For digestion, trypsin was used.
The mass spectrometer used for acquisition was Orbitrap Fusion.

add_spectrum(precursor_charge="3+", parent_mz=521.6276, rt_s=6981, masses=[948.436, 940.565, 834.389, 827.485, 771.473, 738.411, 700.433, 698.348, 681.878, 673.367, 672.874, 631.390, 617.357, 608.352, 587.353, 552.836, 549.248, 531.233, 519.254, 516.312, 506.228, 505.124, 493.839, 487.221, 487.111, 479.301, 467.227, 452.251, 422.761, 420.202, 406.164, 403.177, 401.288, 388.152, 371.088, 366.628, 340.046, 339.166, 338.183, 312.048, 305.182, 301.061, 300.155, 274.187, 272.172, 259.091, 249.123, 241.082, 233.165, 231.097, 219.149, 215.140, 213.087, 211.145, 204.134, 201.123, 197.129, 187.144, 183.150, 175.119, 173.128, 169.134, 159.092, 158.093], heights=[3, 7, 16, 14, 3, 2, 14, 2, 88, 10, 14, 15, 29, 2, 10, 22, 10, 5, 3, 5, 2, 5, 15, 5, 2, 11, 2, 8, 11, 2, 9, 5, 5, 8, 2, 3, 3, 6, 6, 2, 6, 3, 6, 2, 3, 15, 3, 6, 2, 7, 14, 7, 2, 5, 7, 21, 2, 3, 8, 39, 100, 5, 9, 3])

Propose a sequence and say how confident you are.
SLEEFLGRPLFVR
Confidence in the match: 99%

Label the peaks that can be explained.
y1-NH3 158.093, a2 173.128, y1 175.119, int. PL-CO 183.150, b2 201.123, int. PL 211.145, int. EE-CO 231.097, int. EE-H2O 241.082, int. EE 259.091, y2 274.187, y7^2+ 422.761, y8^2+ 479.301, y9^2+ 552.836, y10-H2O^2+ 608.352, y10^2+ 617.357, y5 631.390, y11-H2O^2+ 672.874, y11-NH3^2+ 673.367, y11^2+ 681.878, y12^2+ 738.411, y7-NH3 827.485, y8-NH3 940.565
Further peaks fit a co-eluting peptide: ENLQVNPALADLLR (3+), giving y3 401.288, y4 516.312, y5 587.353, b6 698.348, y6 700.433, y7 771.473